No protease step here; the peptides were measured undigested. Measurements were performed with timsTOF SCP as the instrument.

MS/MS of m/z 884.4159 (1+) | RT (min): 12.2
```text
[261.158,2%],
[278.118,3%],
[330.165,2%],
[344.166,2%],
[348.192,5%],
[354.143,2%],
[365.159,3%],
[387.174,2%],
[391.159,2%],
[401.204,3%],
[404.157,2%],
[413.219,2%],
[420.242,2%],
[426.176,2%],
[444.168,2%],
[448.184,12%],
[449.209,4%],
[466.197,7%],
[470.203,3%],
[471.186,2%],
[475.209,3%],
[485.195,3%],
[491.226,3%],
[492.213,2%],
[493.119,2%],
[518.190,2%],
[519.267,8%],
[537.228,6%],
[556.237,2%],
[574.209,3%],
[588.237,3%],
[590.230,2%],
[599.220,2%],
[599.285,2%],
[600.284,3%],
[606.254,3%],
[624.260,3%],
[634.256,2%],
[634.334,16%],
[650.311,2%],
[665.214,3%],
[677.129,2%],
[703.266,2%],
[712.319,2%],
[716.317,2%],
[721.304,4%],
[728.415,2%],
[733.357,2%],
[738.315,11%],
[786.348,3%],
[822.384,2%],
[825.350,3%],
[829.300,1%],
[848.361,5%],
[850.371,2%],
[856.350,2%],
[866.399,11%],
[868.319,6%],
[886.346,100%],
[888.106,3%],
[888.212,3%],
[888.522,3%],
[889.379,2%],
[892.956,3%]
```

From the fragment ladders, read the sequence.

With m/z 884.4159 and charge 1+, the precursor has a neutral mass of 883.409 Da.

y ions: C-terminus first, starting mass water plus a proton (19.018):
y2 261.158: +242.140 = a gap, perhaps E + L/I, or K + N
y3 348.192: +87.034 = S
y ion 634.334: +286.142 = a gap, left open
How far from the last y ion to MH+? 250.08 = a gap, perhaps C + F, or S + Y

b series, reading in from the N-terminus, initial value a proton (1.007):
b ion 365.159: +364.152 = a gap, left open
b ion 466.197: +101.038 = T
b ion 537.228: +71.031 = A
b ion 624.260: +87.032 = S
b ion 738.315: +114.055 = N
Step from the final b ion to the whole peptide (MH+ - H2O): 128.09 = K

Joining the ladders at b 365.159 and y 634.334: 114.07 = N

Reading, N- to C-terminus: (250.08 Da)NTASNK (unresolved stretches are given as masses).

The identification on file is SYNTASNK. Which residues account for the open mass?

250.08 = SY (calculated 250.095)
The peptide's calculated mass is 883.404 Da.

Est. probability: 0.99
Peak assignments: y(2)+ at 261.158; y(3)+ at 348.192; b(3)+ at 365.159; y(4)-H2O+ at 401.204; b(4)-H2O+ at 448.184; b(4)+ at 466.197; b(5)+ at 537.228; b(6)-H2O+ at 606.254; b(6)+ at 624.260; y(6)+ at 634.334; b(7)-NH3+ at 721.304; b(7)+ at 738.315; p-H2O+ at 866.399